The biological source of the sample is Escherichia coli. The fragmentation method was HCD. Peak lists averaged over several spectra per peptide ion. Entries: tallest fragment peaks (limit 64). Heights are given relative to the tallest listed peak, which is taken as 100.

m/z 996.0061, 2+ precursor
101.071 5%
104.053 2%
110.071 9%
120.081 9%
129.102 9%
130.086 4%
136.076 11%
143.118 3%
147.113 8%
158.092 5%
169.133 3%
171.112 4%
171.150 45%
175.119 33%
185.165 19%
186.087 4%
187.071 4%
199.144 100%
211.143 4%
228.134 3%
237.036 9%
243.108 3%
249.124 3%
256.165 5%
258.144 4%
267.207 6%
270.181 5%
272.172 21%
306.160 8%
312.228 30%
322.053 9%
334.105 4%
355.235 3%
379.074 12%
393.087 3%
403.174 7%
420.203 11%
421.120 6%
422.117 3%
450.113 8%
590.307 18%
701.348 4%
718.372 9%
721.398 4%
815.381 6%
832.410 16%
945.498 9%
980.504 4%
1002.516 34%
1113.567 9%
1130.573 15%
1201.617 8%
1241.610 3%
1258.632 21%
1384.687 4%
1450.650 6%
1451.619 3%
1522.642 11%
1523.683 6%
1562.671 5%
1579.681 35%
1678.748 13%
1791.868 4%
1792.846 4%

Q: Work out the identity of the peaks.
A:
m/z 101.071: Q immonium
m/z 104.053: M immonium
m/z 143.118: internal-GL-CO
m/z 158.092: y1-NH3
m/z 171.112: internal-GL
m/z 171.150: a2
m/z 175.119: y1
m/z 186.087: internal-QG
m/z 199.144: b2
m/z 228.134: internal-LN
m/z 243.108: internal-NQ
m/z 270.181: internal-IVG
m/z 306.160: y2
m/z 312.228: b3
m/z 403.174: y3-NH3
m/z 420.203: y3
m/z 590.307: y5
m/z 701.348: y6-NH3
m/z 718.372: y6
m/z 815.381: y7-NH3
m/z 832.410: y7
m/z 945.498: y8
m/z 1002.516: y9
m/z 1130.573: y10
m/z 1201.617: y11
m/z 1241.610: y12-NH3
m/z 1258.632: y12
m/z 1384.687: b13-NH3
m/z 1523.683: y13

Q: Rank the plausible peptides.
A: VVIVGC(+162.05)GAQGLNQGLNMR [99%]